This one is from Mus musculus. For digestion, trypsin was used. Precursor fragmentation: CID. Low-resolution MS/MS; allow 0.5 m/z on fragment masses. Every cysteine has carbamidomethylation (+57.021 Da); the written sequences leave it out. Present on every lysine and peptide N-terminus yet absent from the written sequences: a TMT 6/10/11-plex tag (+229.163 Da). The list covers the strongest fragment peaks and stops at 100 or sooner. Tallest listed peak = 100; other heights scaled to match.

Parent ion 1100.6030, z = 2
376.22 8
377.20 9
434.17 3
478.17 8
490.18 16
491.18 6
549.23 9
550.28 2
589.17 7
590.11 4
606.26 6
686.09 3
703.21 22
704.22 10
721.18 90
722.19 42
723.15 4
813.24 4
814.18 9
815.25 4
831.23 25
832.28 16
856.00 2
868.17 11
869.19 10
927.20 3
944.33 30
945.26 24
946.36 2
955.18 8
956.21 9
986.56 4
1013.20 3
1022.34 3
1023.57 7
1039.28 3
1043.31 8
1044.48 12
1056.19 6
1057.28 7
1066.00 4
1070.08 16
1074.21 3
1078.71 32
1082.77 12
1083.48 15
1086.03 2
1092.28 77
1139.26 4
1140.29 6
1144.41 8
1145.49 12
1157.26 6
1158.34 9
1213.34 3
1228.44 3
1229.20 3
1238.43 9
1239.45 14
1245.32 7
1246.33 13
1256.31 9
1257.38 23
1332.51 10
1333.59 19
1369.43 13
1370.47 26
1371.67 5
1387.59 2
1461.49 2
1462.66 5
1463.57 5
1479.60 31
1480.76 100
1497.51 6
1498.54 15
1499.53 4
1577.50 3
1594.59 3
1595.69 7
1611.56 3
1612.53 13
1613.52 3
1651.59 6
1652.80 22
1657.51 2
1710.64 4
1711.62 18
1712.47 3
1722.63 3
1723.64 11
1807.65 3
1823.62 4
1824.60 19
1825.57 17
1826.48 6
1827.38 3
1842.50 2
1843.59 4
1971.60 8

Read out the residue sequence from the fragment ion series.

The precursor, m/z 1100.6030 with charge state 2+, has neutral mass 2199.191 Da.

Series: y; read from: C-terminus; start: water plus a proton (19.018):
y2 490.18: +471.16 = a gap that may be K(+229.16) + N (this step gives no order)
y3 589.17: +98.99 = V
y4 703.21: +114.04 = N
y5 831.23: +128.02 = Q
y6 944.33: +113.10 = L/I
y7 1043.31: +98.98 = V
y8 1144.41: +101.10 = T
y10 1332.51: +188.10 = a gap that may be G + M, or S + T (this step gives no order)
y11 1479.60: +147.09 = F
y13 1651.59: +171.99 = a gap that may be A + T, or D + G (this step gives no order)
y14 1722.63: +71.04 = A
Subtract the last y ion from the whole peptide (MH+): 477.57 = a gap that may be F + T, or M(+15.99) + T, after taking off the terminal +229.16 (this step gives no order)

b ladder, starting at 1.007 for a proton, read from the N-terminus:
b1 377.20: +376.19 = F with the terminal +229.16
b2 478.17: +100.97 = T
b3 549.23: +71.06 = A
b4 606.26: +57.03 = G
b5 721.18: +114.92 = D
b6 868.17: +146.99 = F
b7 955.18: +87.01 = S
b8 1056.19: +101.01 = T
b9 1157.26: +101.07 = T
b10 1256.31: +99.05 = V
b11 1369.43: +113.12 = L/I
b12 1497.51: +128.08 = Q
b13 1611.56: +114.05 = N
b14 1710.64: +99.08 = V
b15 1824.60: +113.96 = N
Step from the final b ion to the whole peptide (MH+ - H2O): 357.59 = K(+229.16)

matched_peptide = FTAGDFSTTVIQNVNK; calculated_mass = 2199.194 Da. These steps cannot tell L from I.

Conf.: near certain
Assigned peaks:
y2	490.18
y3	589.17
y4	703.21
y5	831.23
y6	944.33
y7	1043.31
y8	1144.41
y10	1332.51
y11	1479.60
y13	1651.59
y14	1722.63
b1	377.20
b2	478.17
b3	549.23
b4	606.26
b5	721.18
b6	868.17
b7	955.18
b8	1056.19
b9	1157.26
b10	1256.31
b11	1369.43
b12	1497.51
b13	1611.56
b14	1710.64
b15	1824.60
y4-NH3	686.09
y5-H2O	813.24
y5-NH3	814.18
y11-NH3	1462.66
b8-NH3	1039.28
b9-H2O	1139.26
b9-NH3	1140.29
b10-H2O	1238.43
b15-NH3	1807.65
precursor-NH3^2+	1092.28
y2 13C	491.18
b3 13C	550.28
y4 13C	704.22
b5 13C	722.19
y5-NH3 13C	815.25
y5 13C	832.28
y11-NH3 13C	1463.57
b15 13C	1825.57